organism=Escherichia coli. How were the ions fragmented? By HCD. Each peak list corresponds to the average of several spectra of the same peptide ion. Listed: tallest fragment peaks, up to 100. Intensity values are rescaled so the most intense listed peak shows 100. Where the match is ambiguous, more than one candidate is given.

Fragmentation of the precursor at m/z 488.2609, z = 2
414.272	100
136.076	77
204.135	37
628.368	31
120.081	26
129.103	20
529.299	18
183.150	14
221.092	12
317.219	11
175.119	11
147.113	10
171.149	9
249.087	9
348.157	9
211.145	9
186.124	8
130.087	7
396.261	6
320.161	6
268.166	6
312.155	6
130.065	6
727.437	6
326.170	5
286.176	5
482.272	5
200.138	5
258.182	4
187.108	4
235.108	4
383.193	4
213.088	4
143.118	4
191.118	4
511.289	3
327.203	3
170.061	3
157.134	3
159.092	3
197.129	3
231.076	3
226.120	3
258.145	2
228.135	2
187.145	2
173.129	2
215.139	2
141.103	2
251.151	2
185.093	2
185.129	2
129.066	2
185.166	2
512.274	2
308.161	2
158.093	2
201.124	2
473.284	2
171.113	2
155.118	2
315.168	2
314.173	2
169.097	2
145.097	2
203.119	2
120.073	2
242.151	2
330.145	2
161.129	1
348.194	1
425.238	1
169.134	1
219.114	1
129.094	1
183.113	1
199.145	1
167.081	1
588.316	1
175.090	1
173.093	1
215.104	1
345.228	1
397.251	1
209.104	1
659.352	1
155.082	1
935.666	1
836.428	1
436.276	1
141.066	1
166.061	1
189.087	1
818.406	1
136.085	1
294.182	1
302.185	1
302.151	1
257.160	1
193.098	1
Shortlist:
  (fo)-GYVVDPLGK [0.99]
Modifications: formylation on the N-terminus | Molecular formula: C45H70N10O14 | Bonds covered: 7 of 8 | Protein: Dipeptide-binding protein (dppA, P23847)
What each peak is: y4 414.272 | Imm-Y 136.076 | y2 204.135 | y6 628.368 | y1-H2O 129.103 | y5 529.299 | internal PL-CO 183.150 | a2 221.092 | y3 317.219 | y1 147.113 | internal VV-CO 171.149 | b2 249.087 | b3 348.157 | internal PL 211.145 | y2-H2O 186.124 | y1-NH3 130.087 | y4-H2O 396.261 | a3 320.161 | internal PLG 268.166 | internal VDP 312.155 | y7 727.437 | internal DPL 326.170 | y2-NH3 187.108 | internal DPLG 383.193 | internal DP 213.088 | internal LG-CO 143.118 | y5-H2O 511.289 | b2-H2O 231.076 | internal DP-CO 185.093 | y5-NH3 512.274 | internal LG 171.113 | internal VVD 314.173 | b3-H2O 330.145 | internal VDPL 425.238 | internal VV 199.145 | internal VD 215.104